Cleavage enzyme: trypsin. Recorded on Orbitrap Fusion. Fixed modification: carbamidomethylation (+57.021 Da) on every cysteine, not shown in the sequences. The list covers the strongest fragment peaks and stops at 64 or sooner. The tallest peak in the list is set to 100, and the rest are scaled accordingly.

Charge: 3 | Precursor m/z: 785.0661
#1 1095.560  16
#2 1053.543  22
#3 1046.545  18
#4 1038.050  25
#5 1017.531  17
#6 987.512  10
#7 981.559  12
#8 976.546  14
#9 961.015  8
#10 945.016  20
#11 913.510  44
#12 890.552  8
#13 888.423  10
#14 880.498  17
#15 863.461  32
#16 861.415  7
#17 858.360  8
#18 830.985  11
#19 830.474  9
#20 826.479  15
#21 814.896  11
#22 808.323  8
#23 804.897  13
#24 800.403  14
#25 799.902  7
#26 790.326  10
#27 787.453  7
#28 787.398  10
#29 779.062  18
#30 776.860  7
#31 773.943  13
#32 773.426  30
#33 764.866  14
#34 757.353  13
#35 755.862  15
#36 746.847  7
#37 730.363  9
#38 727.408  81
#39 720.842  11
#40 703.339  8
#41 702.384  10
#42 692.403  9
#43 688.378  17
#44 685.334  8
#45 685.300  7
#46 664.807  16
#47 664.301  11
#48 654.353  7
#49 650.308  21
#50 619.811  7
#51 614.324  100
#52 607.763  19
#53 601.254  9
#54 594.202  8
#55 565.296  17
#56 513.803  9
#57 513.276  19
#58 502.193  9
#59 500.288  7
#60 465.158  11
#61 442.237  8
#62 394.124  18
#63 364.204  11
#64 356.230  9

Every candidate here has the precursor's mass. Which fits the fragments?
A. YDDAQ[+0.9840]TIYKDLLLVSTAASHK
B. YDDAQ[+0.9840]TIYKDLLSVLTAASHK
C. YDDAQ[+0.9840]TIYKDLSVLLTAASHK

B; YDDAQ[+0.9840]TIYKDLLSVLTAASHK. Matched b and y ion counts: 17 for A, 20 for B and 18 for C.

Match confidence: almost certain
Fragment ions:
364.204	y7^2+
394.124	b3
442.237	y4
465.158	b4
513.276	y5
513.803	y10^2+
594.202	b5
607.763	b10^2+
614.324	y6
664.301	b11^2+
664.807	b11^2+ M+1
720.842	b12^2+
727.408	y7
755.862	b13-NH3^2+
773.426	y14^2+
779.062	prec-H2O^3+
790.326	b7-H2O
804.897	b14-H2O^2+
808.323	b7
826.479	y8
880.498	y16^2+
913.510	y9
945.016	y17^2+
1038.050	y19^2+
1095.560	y20^2+